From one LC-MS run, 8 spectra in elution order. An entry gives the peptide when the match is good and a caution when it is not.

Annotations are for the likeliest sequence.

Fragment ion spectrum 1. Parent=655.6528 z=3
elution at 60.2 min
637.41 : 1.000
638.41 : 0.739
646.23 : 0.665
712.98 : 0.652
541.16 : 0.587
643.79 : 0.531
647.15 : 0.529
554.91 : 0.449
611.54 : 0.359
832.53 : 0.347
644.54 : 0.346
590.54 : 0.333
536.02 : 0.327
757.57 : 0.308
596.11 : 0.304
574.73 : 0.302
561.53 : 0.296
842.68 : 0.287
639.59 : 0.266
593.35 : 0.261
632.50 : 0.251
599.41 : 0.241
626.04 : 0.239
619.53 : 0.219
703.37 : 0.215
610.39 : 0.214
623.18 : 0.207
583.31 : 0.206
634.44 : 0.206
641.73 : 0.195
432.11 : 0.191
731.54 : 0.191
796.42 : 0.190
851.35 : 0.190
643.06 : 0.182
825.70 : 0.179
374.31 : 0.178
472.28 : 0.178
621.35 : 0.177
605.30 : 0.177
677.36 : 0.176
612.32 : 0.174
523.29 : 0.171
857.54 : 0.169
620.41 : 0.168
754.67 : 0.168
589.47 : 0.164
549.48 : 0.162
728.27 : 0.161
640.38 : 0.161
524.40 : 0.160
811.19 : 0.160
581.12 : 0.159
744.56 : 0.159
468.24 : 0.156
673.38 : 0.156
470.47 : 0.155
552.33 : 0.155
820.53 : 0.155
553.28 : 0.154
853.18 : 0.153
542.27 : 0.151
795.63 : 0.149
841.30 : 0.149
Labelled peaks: 374.31 = y3 +INK; 703.37 = y6 +DDV; 832.53 = y7 +E; 554.91 = y9++ +FE; 712.98 = y12++ +SNN(+0.98); 541.16 = b5; 857.54 = b8 +SNN(+0.98); 796.42 = b14++; 853.18 = b15++ +I; 523.29 = b5-H2O; 610.39 = b6-H2O; 542.27 = b5 iso1
Proposed sequence: LTVNISNN(+0.98)FEEDDVINK [30%]; alternatively LTVNISN(+0.98)NFEEDDVINK [10%]
The site of the modification is ambiguous.

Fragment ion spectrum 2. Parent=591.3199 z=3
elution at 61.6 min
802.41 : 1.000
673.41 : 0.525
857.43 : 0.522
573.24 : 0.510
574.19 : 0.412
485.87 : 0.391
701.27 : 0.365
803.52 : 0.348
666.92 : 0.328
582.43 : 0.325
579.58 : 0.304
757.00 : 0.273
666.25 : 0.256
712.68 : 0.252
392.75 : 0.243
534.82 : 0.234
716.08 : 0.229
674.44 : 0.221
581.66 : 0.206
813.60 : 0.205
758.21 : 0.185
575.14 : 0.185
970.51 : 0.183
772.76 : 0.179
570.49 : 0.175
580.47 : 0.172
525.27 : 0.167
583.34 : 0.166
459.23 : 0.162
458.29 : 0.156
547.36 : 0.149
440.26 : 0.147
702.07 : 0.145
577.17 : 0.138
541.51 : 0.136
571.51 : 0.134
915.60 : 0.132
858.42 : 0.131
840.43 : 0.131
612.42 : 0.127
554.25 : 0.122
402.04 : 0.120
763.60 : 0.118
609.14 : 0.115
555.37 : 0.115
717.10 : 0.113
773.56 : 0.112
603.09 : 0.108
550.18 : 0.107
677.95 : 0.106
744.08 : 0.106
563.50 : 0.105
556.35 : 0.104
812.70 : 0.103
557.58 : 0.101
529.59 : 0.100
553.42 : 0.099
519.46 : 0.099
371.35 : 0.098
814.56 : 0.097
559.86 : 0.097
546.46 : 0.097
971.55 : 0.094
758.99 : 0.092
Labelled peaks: 673.41 = y6; 802.41 = y7 +E; 915.60 = y8 +I; 458.29 = y8++; 701.27 = y13++; 371.35 = b4; 857.43 = b9; 970.51 = b10 +I; 485.87 = b10++; 757.00 = b15++; 813.60 = b16++ +I; 525.27 = b6-NH3; 674.44 = y6 iso1; 803.52 = y7 iso1; 858.42 = b9 iso1; 971.55 = b10 iso1
Proposed sequence: ASVLGNSDIIEN(+0.98)GQLIK [85%]

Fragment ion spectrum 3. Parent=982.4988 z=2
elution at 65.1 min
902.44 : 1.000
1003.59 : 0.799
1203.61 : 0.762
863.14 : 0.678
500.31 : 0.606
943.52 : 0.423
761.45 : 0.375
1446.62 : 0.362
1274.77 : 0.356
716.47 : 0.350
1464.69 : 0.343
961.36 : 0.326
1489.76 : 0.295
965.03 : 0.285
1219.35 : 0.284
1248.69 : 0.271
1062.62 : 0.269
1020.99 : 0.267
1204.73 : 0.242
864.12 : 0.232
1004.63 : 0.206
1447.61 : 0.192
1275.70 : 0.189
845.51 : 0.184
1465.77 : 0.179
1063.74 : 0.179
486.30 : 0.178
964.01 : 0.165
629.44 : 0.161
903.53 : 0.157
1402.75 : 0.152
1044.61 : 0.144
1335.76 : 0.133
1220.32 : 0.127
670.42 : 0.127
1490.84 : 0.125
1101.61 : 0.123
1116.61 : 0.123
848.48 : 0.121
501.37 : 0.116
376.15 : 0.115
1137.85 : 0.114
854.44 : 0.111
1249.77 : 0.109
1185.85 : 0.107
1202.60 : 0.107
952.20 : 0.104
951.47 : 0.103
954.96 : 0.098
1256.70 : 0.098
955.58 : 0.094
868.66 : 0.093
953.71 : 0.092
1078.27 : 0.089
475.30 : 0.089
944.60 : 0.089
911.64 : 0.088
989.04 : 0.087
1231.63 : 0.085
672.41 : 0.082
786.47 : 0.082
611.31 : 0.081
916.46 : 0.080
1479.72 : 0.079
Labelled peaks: 500.31 = y4; 629.44 = y5 +E; 716.47 = y6 +S; 845.51 = y7 +E; 902.44 = y8 +G; 1003.59 = y9 +T; 1116.61 = y10 +L; 1203.61 = y11 +S; 1274.77 = y12 +A; 1402.75 = y13 +Q; 1489.76 = y14 +S; 868.66 = y16++ +FV; 376.15 = b3 +DLF; 475.30 = b4 +V; 761.45 = b7 +SQA; 848.48 = b8 +S; 1062.62 = b10 +LT; 1248.69 = b12 +GE; 1335.76 = b13 +S; 1464.69 = b14 +E; 1256.70 = y12-H2O; 672.41 = b6-H2O; 943.52 = b9-H2O; 1044.61 = b10-H2O; 1101.61 = b11-H2O; 1231.63 = b12-NH3; 501.37 = y4 iso1; 903.53 = y8 iso1; 944.60 = b9-H2O iso1; 1004.63 = y9 iso1; 1063.74 = b10 iso1; 1204.73 = y11 iso1; 1249.77 = b12 iso1; 1275.70 = y12 iso1; 1465.77 = b14 iso1; 1490.84 = y14 iso1
Proposed sequence: DLFVSQASLTGESEPIE(+14.02)K [85%]

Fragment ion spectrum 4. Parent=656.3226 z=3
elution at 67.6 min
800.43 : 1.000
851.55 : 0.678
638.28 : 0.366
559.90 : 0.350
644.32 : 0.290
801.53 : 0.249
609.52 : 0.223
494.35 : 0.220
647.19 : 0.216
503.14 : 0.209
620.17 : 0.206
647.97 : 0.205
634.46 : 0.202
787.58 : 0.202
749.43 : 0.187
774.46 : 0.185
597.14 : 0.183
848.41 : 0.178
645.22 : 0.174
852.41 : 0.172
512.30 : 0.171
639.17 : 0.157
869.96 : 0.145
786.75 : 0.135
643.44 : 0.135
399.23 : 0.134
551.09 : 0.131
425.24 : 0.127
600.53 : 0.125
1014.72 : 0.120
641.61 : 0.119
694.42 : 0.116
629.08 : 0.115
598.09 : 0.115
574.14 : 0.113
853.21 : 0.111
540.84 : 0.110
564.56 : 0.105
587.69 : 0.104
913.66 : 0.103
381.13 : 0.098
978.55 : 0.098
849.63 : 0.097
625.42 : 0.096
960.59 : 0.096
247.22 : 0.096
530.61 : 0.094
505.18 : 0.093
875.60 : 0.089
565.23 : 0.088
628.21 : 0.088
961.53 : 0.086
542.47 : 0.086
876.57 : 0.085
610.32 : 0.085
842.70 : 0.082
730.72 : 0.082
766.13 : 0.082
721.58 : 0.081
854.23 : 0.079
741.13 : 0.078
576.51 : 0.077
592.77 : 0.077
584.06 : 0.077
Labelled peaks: 774.46 = y7; 875.60 = y8 +T; 559.90 = y10++ +EN; 609.52 = y11++ +V; 730.72 = y13++ +EL; 247.22 = b2 +VF; 749.43 = b6; 848.41 = b7 +V; 597.14 = b10++ +ENT; 851.55 = y15-H2O++
Proposed sequence: VFEMELVENTDENGVLK picked at isotope +1 [75%]

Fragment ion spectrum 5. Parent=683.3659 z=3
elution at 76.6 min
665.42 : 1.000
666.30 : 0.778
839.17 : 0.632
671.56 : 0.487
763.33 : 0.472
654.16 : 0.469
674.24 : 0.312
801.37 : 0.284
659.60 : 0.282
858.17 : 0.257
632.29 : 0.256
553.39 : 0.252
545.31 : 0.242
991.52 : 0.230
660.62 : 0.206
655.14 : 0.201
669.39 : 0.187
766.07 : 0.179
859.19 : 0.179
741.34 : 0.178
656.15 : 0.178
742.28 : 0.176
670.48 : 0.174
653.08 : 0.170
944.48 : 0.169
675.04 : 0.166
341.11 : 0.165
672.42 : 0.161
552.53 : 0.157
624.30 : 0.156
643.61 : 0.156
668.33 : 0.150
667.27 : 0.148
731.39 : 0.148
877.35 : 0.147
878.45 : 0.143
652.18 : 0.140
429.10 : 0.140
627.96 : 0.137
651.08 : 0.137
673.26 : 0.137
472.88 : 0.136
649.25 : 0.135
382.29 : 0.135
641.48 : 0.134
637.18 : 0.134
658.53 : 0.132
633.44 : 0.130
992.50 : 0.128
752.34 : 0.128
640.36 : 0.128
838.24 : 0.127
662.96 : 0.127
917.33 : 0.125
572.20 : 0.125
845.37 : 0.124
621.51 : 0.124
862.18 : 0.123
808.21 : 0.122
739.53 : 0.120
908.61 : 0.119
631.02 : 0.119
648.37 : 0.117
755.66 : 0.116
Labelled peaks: 666.30 = y6; 763.33 = y7 +P; 877.35 = y8 +N; 991.52 = y9 +N; 659.60 = y12++ +NVL; 839.17 = y15++ +FLV; 632.29 = b6; 731.39 = b7 +V; 845.37 = b8 +N; 944.48 = b9 +V; 472.88 = b9++; 643.61 = b12++ +LNN; 649.25 = y6-NH3; 633.44 = b6 iso1; 667.27 = y6 iso1; 992.50 = y9 iso1
Proposed sequence: TNVGFLVNVLNNPIFSN(+0.98)GK [90%]

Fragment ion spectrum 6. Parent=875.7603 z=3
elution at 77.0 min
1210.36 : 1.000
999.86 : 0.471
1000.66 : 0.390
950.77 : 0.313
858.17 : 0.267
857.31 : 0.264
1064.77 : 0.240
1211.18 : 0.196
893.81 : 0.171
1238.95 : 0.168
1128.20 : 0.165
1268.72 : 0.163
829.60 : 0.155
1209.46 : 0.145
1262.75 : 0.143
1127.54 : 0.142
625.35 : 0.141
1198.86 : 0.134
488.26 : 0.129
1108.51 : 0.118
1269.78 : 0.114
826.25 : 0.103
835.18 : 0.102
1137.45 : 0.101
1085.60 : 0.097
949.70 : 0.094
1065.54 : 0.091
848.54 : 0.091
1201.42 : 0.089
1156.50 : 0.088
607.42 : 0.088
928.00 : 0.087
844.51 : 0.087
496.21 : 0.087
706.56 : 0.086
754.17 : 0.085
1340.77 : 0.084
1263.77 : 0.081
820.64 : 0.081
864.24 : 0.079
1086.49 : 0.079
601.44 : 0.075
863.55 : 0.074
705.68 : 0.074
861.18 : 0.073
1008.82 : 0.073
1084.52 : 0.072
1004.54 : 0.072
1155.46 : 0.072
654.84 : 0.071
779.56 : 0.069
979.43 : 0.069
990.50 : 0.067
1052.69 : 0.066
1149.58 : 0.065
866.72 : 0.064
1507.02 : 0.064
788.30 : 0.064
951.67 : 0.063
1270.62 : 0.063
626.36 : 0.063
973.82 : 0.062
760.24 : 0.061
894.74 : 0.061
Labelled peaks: 496.21 = y5; 625.35 = y6 +E; 857.31 = b8; 1085.60 = b10 +EV; 1156.50 = b11 +A; 1340.77 = b13 +LA; 706.56 = b14++ +A; 829.60 = b16++ +M(+15.99)V; 893.81 = b17++ +E; 950.77 = b18++ +L; 999.86 = b19++ +V; 1064.77 = b20++ +E; 1108.51 = b21++ +S; 1210.36 = b23++ +GF; 1238.95 = b24++ +G; 820.64 = b16-H2O++; 1201.42 = b23-H2O++; 1086.49 = b10 iso1
Proposed sequence: LVVN(+0.98)GEDEEVALAAM(+15.99)VELVESGFGE picked at isotope +2 [85%]

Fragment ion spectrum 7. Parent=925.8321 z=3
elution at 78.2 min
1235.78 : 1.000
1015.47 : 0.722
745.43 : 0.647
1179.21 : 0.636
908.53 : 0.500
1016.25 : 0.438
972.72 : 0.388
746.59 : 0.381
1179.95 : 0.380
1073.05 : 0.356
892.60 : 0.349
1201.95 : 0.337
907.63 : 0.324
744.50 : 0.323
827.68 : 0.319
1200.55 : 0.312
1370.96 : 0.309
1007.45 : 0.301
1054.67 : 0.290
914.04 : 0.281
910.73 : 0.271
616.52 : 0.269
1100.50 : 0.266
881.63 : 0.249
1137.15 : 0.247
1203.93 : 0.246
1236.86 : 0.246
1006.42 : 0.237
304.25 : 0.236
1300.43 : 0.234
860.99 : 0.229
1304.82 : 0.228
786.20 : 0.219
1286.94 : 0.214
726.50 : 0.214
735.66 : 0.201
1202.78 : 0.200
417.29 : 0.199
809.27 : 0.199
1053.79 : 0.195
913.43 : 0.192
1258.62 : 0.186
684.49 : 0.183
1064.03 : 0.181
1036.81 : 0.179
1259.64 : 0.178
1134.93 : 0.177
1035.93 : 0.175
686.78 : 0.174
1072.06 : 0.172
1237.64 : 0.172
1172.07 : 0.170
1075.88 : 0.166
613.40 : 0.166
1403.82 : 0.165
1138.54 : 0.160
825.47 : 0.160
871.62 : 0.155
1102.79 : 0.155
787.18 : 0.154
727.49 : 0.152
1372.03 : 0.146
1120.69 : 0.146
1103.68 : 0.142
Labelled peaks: 304.25 = y2 +ER; 417.29 = y3 +I; 616.52 = y5 +QA; 745.43 = y6 +E; 1102.79 = y9 +EN(+0.98)I; 1203.93 = y10 +T; 1304.82 = y11 +T; 1403.82 = y12 +V; 860.99 = y15++ +FGI; 1072.06 = y19++; 744.50 = b7; 1053.79 = b10 +PVI; 1200.55 = b11 +F; 1370.96 = b13 +GI; 735.66 = b14++ +V; 786.20 = b15++ +T; 1179.21 = b22++; 1235.78 = b23++ +I; 1300.43 = b24++ +E; 613.40 = b6-H2O; 827.68 = b16-H2O++; 1134.93 = b21-H2O++; 726.50 = b7-H2O or b14-H2O++; 1015.47 = b19++ or y18++; 746.59 = y6 iso1; 1372.03 = b13 iso1
Proposed sequence: VSLDSELPVIFGIVTTEN(+0.98)IEQAIER picked at isotope +2 [90%]

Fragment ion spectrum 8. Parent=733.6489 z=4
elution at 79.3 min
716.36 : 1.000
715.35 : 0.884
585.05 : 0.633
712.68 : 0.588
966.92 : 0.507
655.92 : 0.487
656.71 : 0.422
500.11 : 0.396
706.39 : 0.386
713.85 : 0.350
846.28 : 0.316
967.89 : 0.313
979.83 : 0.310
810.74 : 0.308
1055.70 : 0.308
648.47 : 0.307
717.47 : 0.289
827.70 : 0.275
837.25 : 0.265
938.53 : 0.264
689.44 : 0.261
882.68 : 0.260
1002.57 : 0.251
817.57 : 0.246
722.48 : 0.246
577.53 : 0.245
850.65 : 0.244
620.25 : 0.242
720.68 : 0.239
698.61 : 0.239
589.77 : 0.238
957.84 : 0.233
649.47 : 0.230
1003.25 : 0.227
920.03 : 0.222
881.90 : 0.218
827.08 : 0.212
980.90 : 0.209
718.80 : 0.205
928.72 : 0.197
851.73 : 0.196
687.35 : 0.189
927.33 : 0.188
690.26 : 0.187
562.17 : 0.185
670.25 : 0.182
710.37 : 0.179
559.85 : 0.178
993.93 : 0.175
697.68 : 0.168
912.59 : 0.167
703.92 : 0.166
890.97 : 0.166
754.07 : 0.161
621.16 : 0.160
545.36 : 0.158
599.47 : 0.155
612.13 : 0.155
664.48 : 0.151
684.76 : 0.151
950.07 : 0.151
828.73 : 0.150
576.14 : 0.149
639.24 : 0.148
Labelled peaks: 577.53 = y5; 648.47 = y6 +A; 850.65 = y8 +TT; 979.83 = y9 +E; 754.07 = y14++; 810.74 = y15++ +L; 846.28 = y16++ +A; 881.90 = y17++ +A; 966.92 = y19++ +GL; 1055.70 = b11; 655.92 = b14++ +LAA; 712.68 = b15++ +L; 980.90 = y9 iso1
Proposed sequence: ISNDVIATIAGLAALEVEGIETTATLTDK picked at isotope +2 [90%]

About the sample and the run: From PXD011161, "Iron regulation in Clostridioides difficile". Organism: Clostridioides difficile 050-P50-2011. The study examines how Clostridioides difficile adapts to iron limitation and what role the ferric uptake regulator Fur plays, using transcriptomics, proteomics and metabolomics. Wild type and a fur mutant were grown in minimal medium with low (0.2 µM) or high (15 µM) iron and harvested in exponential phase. Sample conditions: material: cells (cytoplasmic proteome); genotype: wild type; treatment: low iron; dose: 0.2 µM iron; time: exponential growth phase; medium: Clostridium difficile minimal medium (CDMM). Digestion: trypsin. MS/MS on LTQ Orbitrap Elite, fragmentation by CID. The fragment scans are low resolution (about ±0.5 m/z).